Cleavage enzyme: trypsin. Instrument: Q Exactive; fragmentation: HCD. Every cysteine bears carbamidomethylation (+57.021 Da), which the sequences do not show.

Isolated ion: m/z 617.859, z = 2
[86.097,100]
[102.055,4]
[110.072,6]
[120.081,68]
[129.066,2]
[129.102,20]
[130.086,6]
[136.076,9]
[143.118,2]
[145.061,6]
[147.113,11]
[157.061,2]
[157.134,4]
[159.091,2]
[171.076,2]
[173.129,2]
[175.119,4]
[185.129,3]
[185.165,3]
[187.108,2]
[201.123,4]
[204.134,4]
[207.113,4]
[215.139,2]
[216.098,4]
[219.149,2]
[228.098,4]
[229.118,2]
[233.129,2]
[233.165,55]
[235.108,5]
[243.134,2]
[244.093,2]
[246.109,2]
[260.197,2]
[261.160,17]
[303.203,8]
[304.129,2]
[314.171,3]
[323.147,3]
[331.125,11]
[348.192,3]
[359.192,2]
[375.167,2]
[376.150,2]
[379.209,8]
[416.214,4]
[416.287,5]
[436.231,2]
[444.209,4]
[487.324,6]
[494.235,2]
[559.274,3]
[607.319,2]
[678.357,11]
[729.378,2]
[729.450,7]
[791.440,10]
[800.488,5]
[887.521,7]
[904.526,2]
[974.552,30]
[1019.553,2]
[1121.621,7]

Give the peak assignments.
86.097,imm L/I
102.055,imm E
120.081,imm F
129.102,y1-H2O
130.086,y1-NH3
147.113,y1
157.134,AI-CO internal
185.129,AI internal
207.113,FS-CO internal
215.139,IE-CO internal
228.098,SSA-H2O internal
233.165,a2
235.108,FS internal
243.134,IE internal
246.109,SSA internal
261.160,b2
303.203,y3
314.171,AIE internal
348.192,b3
359.192,SSAI internal
416.287,y4
487.324,y5
729.450,y7
800.488,y8
887.521,y9
974.552,y10
1121.621,y11

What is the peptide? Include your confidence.
IFSSAIEALGVK (prob. 0.99)

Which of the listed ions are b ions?
b2 and b3.